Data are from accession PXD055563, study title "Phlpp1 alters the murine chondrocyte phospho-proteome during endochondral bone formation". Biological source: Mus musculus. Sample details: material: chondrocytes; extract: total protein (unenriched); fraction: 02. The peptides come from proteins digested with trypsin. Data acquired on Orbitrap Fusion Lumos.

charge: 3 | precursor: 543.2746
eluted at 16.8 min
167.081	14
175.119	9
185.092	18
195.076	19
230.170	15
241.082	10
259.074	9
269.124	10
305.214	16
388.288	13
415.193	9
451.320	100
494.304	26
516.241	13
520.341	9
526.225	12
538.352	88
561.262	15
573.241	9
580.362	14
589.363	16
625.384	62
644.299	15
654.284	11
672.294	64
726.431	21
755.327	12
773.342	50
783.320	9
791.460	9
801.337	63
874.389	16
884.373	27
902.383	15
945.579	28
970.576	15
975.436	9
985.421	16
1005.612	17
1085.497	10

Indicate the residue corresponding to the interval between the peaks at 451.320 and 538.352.
The gap is 87.032, which matches serine (S), residue mass 87.032.

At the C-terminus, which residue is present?
Lysine, i.e. K.

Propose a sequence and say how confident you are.
EREEQETTSSK[TMTpro] (secure)

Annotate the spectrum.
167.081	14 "unknown"
175.119	9 "unknown"
185.092	18 "unknown"
195.076	19 "unknown"
230.170	15 "unknown"
241.082	10 "unknown"
259.074	9 "unknown"
269.124	10 "b2-NH3"
305.214	16 "intact tag"
388.288	13 "unknown"
415.193	9 "b3"
451.320	100 "y1"
494.304	26 "unknown"
516.241	13 "unknown"
520.341	9 "y2-H2O"
526.225	12 "b4-H2O"
538.352	88 "y2"
561.262	15 "unknown"
573.241	9 "unknown"
580.362	14 "unknown"
589.363	16 "unknown"
625.384	62 "y3"
644.299	15 "a5"
654.284	11 "b5-H2O"
672.294	64 "b5"
726.431	21 "y4"
755.327	12 "unknown"
773.342	50 "a6"
783.320	9 "b6-H2O"
791.460	9 "unknown"
801.337	63 "b6"
874.389	16 "a7"
884.373	27 "b7-H2O"
902.383	15 "b7"
945.579	28 "unknown"
970.576	15 "unknown"
975.436	9 "unknown"
985.421	16 "b8-H2O"
1005.612	17 "unknown"
1085.497	10 "unknown"

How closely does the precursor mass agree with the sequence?
Error -0.1 ppm vs. calculated m/z 543.2747.